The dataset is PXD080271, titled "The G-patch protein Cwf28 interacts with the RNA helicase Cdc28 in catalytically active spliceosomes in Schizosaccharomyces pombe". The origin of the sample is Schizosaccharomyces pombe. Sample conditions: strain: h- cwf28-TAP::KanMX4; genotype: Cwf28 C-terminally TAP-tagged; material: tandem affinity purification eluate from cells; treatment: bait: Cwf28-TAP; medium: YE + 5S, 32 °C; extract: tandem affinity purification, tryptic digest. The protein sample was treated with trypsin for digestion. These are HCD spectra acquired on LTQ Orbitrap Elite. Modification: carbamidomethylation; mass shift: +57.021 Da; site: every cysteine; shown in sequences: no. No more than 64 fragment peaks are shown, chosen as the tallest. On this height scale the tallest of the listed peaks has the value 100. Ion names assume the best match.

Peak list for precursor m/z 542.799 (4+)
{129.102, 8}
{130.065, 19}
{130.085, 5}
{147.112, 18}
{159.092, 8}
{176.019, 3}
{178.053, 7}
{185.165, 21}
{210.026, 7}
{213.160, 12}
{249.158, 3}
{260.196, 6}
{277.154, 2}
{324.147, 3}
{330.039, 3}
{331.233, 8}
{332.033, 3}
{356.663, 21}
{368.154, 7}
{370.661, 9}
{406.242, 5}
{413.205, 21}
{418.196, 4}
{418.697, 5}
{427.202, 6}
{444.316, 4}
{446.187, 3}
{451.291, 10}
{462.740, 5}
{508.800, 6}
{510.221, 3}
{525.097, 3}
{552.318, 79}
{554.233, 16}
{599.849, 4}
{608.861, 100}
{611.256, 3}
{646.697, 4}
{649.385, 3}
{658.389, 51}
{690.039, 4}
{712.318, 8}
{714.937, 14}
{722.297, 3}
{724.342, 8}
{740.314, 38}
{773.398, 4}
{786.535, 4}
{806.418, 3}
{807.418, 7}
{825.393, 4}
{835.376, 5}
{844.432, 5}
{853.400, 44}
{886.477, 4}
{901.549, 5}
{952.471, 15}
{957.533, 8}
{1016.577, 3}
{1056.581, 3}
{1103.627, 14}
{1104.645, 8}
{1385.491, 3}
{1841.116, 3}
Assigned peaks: [(129.102, "y1-H2O"), (130.085, "y1-NH3"), (147.112, "y1"), (159.092, "imm. W"), (185.165, "int. LV-CO"), (213.160, "int. LV"), (260.196, "y2"), (324.147, "int. HW"), (331.233, "y3"), (368.154, "b3"), (370.661, "b5++"), (406.242, "y11+++"), (418.196, "b6-H2O++"), (427.202, "b6++"), (444.316, "y4"), (446.187, "int. SDDK"), (451.291, "y8++"), (508.800, "y9++"), (510.221, "int. HWW"), (552.318, "y10++"), (554.233, "b4"), (599.849, "y11-H2O++"), (608.861, "y11++"), (646.697, "y16+++"), (649.385, "y12-H2O++"), (658.389, "y12++"), (712.318, "a5"), (714.937, "y13++"), (722.297, "b5-H2O"), (740.314, "b5"), (786.535, "y7"), (835.376, "b6-H2O"), (853.400, "b6"), (952.471, "b7"), (1103.627, "y10")]
Match: TEHWWLVISDDKTLLAIK (prob. 99%)
Modifications: none
Explained intensity: 75%
Bonds covered: 14 of 17
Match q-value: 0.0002
Source protein: Pre-mRNA-splicing factor brr2 (brr2, Q9UT24)
Position in protein: 2101-2118
Species: Schizosaccharomyces pombe
Measured neutral mass: 2167.167 Da
Residues whose order the peaks leave open: T1-E2, K12-L14